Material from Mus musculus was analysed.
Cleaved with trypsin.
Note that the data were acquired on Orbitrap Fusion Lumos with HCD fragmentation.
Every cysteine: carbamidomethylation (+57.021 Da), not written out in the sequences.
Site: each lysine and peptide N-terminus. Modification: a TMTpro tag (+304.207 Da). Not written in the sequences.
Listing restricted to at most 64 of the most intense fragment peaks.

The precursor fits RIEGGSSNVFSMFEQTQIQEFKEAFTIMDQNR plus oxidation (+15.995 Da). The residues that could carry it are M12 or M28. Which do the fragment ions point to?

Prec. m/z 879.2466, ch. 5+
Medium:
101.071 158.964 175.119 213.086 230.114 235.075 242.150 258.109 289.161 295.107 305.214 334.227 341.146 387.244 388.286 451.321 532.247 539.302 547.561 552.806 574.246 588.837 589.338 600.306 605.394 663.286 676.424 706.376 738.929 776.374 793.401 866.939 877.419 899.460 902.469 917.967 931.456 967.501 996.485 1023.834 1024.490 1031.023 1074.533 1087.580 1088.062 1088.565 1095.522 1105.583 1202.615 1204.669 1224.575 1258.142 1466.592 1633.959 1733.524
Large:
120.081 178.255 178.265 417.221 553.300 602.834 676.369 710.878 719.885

The site is M12: RIEGGSSNVFSM[Oxidation]FEQTQIQEFKEAFTIMDQNR. The modification must be on M12, not on M28, to fit b(12)++ at 793.401, y(8)+ at 1024.490 and y(14)++ at 1031.023.

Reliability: very strong, 99%
Interpreted peaks:
imm(Q): 101.071
imm(F): 120.081
y(1)+: 175.119
internal QT: 230.114
internal SM[Oxidation]: 235.075
internal QI: 242.150
internal EQ: 258.109
y(2)+: 289.161
intact tag: 305.214
y(3)+: 417.221
y(4)+: 532.247
b(8)++: 553.300
b(9)++: 602.834
y(5)+: 663.286
b(10)++: 676.369
b(11)-H2O++: 710.878
b(11)++: 719.885
y(6)+: 776.374
b(12)++: 793.401
b(13)++: 866.939
y(7)+: 877.419
y(12)++: 902.469
b(14)++: 931.456
y(8)+: 1024.490
y(14)++: 1031.023
b(8)-NH3+: 1088.565
y(9)+: 1095.522
b(8)+: 1105.583
b(9)+: 1204.669
y(10)+: 1224.575